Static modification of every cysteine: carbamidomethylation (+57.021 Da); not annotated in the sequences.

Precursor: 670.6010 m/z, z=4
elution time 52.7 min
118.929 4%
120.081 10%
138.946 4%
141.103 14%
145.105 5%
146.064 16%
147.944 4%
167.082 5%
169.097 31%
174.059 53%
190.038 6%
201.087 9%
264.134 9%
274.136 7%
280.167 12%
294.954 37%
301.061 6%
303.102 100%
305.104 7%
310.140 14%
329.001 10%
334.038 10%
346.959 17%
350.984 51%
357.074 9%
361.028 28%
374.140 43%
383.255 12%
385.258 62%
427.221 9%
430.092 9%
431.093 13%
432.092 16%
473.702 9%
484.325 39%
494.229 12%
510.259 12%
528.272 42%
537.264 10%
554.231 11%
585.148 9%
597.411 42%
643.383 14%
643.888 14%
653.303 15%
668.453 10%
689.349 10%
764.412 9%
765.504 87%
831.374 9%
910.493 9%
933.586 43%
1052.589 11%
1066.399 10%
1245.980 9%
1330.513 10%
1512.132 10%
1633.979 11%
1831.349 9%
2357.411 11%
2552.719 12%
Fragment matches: y(3) +PLR (385.258), y(4) +V (484.325), y(5) +L (597.411), y(6) +A (668.453), y(7) +P (765.504), y(7)++ (383.255), y(9) +PA (933.586), y(13)++ (643.383), b(1) +[Acetyl]-M (174.059), b(2) +E (303.102), b(3) +A (374.140), b(5)-H2O (554.231), b(6)-H2O (653.303), a(1) (146.064), int(AP-CO) (141.103), int(AP) (169.097), int(EA) (201.087), int(PPD) (310.140), int(PTVE) (427.221), int(PPDPS) (494.229), int(PTVET) (528.272), y(13)++ isotope (643.888)
Proposed sequence: [Acetyl]-MEAPTVETPPDPSPPSAPAPALVPLR
Probability: 90%
Close rivals: none close
Elemental formula: C120H191N29O38S
Intensity explained: 61%
Precursor neutral mass: 2678.375 Da
Order not fixed by the main ion series: P4-S13, P14-A17, P18-A19, P24-R26

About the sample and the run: This sample is of Homo sapiens origin. The protease used was trypsin. Fragmentation was carried out by HCD.